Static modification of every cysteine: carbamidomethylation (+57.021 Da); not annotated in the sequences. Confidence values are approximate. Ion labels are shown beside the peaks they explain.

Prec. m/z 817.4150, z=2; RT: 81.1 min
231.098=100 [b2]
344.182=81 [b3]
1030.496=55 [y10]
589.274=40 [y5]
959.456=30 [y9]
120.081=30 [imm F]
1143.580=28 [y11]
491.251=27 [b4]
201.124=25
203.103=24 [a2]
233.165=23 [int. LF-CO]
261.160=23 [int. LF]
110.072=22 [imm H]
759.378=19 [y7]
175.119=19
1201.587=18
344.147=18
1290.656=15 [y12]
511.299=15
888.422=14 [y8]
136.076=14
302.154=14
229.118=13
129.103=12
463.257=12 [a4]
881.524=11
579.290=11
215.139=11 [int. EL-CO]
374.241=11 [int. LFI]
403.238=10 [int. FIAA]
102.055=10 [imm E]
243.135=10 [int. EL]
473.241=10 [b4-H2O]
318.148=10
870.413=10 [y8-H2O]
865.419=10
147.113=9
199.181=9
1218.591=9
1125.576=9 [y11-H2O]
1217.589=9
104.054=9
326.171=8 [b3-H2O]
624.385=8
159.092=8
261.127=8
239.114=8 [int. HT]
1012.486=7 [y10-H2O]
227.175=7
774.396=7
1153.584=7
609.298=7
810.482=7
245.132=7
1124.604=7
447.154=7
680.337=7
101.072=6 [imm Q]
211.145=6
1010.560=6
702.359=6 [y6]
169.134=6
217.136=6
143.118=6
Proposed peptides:
1) TELFIAAEGIHTGQF (almost certain)
Modified residues: none | Chemical formula: C75H112N18O23 | Theoretical neutral mass: 1632.8148 Da | Error: +0.4 ppm | Explained intensity: 65% | Bond coverage: 9 of 14 | Protein match: Large ribosomal subunit protein uL2 (RPL8, P62917) | Position in protein: 73-87 | Taxon: Homo sapiens | Neutral mass: 1632.815 Da | Order not shown by the fragments: T1-E2, H11-F15

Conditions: Sample origin: Homo sapiens. Recorded for this sample: material: kidney tissue; method: LC-MS/MS, Q Exactive HF. Fragmentation was carried out by HCD.